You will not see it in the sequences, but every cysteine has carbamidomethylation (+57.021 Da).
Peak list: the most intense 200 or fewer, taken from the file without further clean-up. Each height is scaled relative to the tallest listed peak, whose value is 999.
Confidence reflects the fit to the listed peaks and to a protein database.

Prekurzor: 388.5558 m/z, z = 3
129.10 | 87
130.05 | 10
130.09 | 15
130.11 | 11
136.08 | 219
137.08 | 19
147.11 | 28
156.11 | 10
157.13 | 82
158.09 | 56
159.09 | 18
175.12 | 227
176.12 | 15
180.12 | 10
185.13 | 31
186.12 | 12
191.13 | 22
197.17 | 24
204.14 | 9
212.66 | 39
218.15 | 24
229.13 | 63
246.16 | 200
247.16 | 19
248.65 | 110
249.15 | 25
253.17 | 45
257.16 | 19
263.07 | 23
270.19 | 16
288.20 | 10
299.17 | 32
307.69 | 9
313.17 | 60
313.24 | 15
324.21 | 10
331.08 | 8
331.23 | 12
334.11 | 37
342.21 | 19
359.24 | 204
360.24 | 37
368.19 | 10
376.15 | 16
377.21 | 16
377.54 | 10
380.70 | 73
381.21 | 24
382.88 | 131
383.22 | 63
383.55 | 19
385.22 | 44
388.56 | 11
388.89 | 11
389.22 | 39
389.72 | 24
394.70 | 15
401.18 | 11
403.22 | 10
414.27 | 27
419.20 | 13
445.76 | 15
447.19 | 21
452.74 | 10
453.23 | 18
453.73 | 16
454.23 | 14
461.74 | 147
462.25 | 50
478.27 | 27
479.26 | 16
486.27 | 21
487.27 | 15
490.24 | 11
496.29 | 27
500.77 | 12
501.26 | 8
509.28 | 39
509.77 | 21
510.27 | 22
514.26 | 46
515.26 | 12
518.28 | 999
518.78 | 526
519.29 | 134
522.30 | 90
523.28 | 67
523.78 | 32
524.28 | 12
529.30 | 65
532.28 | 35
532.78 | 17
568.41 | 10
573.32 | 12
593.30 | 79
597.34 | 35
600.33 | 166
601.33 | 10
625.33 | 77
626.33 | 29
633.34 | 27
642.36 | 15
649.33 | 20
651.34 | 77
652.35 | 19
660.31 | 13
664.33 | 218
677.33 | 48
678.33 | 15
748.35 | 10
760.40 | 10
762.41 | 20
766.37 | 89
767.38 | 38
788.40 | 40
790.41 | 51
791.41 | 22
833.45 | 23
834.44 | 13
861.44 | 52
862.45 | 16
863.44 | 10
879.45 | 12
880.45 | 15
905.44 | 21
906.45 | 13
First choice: KLRDEYLAR
Match probability: 0.99
Other possibilities: none found
Modified residues: none
Precursor error: -0.2 ppm
Explained intensity: 68%
Cleavages seen: 8 of 8
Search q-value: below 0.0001
Neutral mass: 1162.646 Da
Residues the ladder does not order: none
Peaks accounted for: 175.12 y(1), 246.16 y(2), 359.24 y(3), 180.12 y(3)^2, 522.30 y(4), 651.34 y(5), 766.37 y(6), 461.74 y(7)^2, 518.28 y(8)^2, 257.16 b(4)^2, 642.36 b(5), 158.09 y(1)-NH3, 229.13 y(2)-NH3, 342.21 y(3)-NH3, 633.34 y(5)-H2O, 748.35 y(6)-H2O, 905.44 y(7)-NH3, 453.23 y(7)-NH3^2, 509.28 y(8)-H2O^2, 191.13 b(3)-NH3^2, 496.29 b(4)-NH3, 248.65 b(4)-NH3^2, 625.33 b(5)-NH3, 313.17 b(5)-NH3^2, 788.40 b(6)-NH3, 394.70 b(6)-NH3^2, 486.27 b(8)-H2O^2, 382.88 precursor-NH3^3, 388.56 precursor^3, 157.13 int LA-CO, 185.13 int LA, 270.19 int LR, 385.22 int LRD, 401.18 int RDE, 514.26 int LRDE, 136.08 immonium Y, 137.08 immonium Y+i, 176.12 y(1)+i, 247.16 y(2)+i, 249.15 b(4)-NH3^2+i, 360.24 y(3)+i, 383.22 precursor-NH3^3+i, 383.55 precursor-NH3^3+2i, 388.89 precursor^3+i, 453.73 y(7)-NH3^2+i, 454.23 y(7)-NH3^2+2i, 462.25 y(7)^2+i, 515.26 int LRDE+i, 518.78 y(8)^2+i, 519.29 y(8)^2+2i, 626.33 b(5)-NH3+i, 652.35 y(5)+i, 767.38 y(6)+i, 906.45 y(7)-NH3+i

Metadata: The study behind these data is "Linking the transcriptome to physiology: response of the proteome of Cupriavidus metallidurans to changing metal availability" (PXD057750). The sample was taken from Cupriavidus metallidurans CH34. Cupriavidus metallidurans CH34 and its plasmid-free derivative AE104 were challenged with a toxic metal mix or starved of metals with EDTA and compared with untreated controls. Label-free bottom-up proteomics measured the proteome changes after 3 hours (1.5 cell duplications), in soluble and membrane fractions. Recorded for this sample: medium: Tris-buffered mineral salt medium with sodium gluconate. Proteins were subjected to digestion with trypsin. The instrument in this experiment was Orbitrap Exploris 480; ions were fragmented by HCD.